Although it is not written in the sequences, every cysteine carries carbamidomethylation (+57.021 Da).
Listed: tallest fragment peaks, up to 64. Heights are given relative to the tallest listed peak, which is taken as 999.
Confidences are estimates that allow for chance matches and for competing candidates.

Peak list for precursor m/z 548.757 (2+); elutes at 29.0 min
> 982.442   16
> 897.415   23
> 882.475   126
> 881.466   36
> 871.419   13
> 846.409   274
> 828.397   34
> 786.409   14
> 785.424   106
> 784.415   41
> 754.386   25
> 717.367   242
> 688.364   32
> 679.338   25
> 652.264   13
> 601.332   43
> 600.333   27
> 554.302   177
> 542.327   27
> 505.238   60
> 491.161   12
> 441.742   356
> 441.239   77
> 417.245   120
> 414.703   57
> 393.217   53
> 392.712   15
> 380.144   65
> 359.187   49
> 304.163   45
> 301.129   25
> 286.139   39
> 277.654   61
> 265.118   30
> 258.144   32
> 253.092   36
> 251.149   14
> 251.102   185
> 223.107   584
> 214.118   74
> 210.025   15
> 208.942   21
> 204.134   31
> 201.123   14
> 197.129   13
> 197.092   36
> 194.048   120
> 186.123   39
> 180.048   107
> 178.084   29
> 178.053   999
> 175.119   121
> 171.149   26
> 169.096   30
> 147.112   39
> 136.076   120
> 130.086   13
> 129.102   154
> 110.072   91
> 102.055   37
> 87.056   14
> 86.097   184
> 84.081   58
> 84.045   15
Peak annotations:
* 223.107 = a2
* 846.409 = y6
* 717.367 = y5
* 251.102 = b2
* 86.097 = immonium L/I
* 554.302 = y4
* 175.119 = y1
* 417.245 = y3
* 136.076 = immonium Y
* 110.072 = immonium H
* 380.144 = b3
* 277.654 = y4²⁺
* 505.238 = y7²⁺
* 414.703 = y6-H2O²⁺
* 359.187 = y5²⁺
* 304.163 = y2
* 102.055 = immonium E
* 828.397 = y6-H2O
* 301.129 = internal YH
* 84.045 = immonium E-H2O
* 251.149 = internal HL
Proposed sequence: SYEYHLER, probability 99%
Modifications: none
Monoisotopic mass: 1095.4985 Da
Matched intensity: 46%
Bond coverage: 7 of 7
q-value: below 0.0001
Measured neutral mass: 1095.499 Da
Order not fixed by the main ion series: none

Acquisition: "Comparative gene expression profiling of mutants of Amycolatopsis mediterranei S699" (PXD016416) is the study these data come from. The sample material stems from Amycolatopsis mediterranei S699. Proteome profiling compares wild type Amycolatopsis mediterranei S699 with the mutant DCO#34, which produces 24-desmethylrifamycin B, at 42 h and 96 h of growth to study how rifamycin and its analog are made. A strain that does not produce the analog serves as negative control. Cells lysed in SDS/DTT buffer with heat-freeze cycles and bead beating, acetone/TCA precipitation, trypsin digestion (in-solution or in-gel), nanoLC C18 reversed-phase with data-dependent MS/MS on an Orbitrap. Conditions of this sample: material: cells. Peptides were generated by digestion with trypsin. Instrument = Q Exactive.